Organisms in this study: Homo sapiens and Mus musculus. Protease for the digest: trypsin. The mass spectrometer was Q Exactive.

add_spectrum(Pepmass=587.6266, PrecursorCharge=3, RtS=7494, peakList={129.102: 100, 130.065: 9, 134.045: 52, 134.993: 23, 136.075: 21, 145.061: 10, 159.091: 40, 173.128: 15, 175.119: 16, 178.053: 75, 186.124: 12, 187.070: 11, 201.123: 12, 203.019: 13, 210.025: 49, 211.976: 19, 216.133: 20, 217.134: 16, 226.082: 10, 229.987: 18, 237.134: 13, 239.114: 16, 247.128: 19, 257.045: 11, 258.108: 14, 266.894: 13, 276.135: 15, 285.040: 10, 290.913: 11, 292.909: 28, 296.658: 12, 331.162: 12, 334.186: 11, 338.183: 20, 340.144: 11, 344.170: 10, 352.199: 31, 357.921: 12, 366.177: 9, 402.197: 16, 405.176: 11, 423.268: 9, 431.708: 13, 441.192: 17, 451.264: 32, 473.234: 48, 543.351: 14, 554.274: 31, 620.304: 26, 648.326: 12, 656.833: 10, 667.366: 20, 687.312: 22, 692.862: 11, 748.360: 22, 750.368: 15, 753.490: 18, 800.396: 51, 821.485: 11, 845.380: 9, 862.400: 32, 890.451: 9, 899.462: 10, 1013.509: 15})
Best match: SKDAAFQNVLTHVCLD - 99%
Mods: none; Error: +0.9 ppm; Backbone bonds with an ion: 12 of 15; Measured neutral mass: 1759.858 Da
Identified fragments: 134.05 y1; 216.13 b2; 247.13 y2; 258.11 int DAA; 331.16 b3; 334.19 int LTH-H2O; 338.18 int THV; 340.14 int HVC; 352.20 int LTH; 402.20 b4; 405.18 int DAAF; 431.71 b8 2+; 441.19 int THVC; 451.26 int VLTH; 473.23 b5; 620.30 b6; 648.33 b12-NH3 2+; 656.83 b12 2+; 687.31 y6; 748.36 b7; 800.40 y7; 845.38 b8-NH3; 862.40 b8; 899.46 y8; 1013.51 y9